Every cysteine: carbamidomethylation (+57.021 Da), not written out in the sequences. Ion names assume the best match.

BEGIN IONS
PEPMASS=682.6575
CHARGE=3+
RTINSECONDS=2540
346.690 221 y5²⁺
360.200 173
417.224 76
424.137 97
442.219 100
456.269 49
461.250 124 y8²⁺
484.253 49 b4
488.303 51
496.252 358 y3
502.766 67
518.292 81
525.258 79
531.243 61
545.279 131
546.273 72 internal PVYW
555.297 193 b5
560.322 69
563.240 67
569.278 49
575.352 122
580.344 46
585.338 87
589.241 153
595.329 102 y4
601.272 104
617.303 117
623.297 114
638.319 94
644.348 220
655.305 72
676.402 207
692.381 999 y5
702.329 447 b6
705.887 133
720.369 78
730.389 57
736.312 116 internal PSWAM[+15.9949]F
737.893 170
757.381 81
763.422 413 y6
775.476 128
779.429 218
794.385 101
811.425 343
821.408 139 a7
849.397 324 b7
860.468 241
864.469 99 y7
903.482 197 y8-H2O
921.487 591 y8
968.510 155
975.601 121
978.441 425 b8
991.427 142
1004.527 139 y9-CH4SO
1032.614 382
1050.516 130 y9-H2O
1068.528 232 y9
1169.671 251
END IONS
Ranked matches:
1) LPSWAM[+15.9949]FEM[+15.9949]GTAPVYWK | confident, 99%
Modified residues: oxidation on M6 and oxidation on M9; Formula: C97H136N20O25S2; Calculated mass: 2044.9427 Da; Bond coverage: 11 of 16; Measured neutral mass: 2044.951 Da

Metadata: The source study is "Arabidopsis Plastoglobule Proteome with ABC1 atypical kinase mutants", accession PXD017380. Sample source (organism): Arabidopsis thaliana. Conditions of this sample: strain: Col-0; time: 2.5 weeks growth; medium: soil, 16 hour photoperiod. Cleavage enzyme: trypsin. Run on Q Exactive.